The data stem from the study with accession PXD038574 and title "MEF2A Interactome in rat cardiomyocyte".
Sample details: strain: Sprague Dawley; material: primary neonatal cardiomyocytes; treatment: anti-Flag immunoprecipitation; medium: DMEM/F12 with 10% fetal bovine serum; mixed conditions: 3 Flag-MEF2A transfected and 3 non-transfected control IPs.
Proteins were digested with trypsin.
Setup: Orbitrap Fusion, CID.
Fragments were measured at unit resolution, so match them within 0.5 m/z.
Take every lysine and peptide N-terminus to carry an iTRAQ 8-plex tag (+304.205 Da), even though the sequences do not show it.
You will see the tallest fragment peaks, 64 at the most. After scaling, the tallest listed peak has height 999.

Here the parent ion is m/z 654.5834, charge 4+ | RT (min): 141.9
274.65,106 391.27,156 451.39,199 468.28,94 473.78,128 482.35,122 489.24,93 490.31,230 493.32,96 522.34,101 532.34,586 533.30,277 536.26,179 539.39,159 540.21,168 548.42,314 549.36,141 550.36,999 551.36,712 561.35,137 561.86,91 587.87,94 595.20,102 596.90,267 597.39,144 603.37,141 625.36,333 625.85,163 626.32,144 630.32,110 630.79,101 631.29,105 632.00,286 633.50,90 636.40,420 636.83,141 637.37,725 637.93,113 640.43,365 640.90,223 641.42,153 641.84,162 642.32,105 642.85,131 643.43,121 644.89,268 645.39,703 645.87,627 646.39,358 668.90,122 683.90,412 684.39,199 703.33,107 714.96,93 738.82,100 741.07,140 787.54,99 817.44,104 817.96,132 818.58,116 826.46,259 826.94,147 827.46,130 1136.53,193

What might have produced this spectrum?
1. YFDSFGDLSSASAIMGNPK, probability 99%

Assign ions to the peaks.
683.90: y11^2, 640.43: y10^2, 625.36: b8^2, 548.42: y2, 596.90: y9^2, 826.46: y14^2, 451.39: y1, 1136.53: b7, 549.36: y2 iso1, 668.90: b9^2, 817.44: b4, 468.28: b1

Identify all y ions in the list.
y1, y2, y9, y10, y11 and y14.

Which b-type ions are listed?
b1, b4, b7, b8 and b9.

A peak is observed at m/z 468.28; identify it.
What appears at m/z 468.28 is b1, namely the first residue (Y), charge 1+.

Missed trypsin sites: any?
No.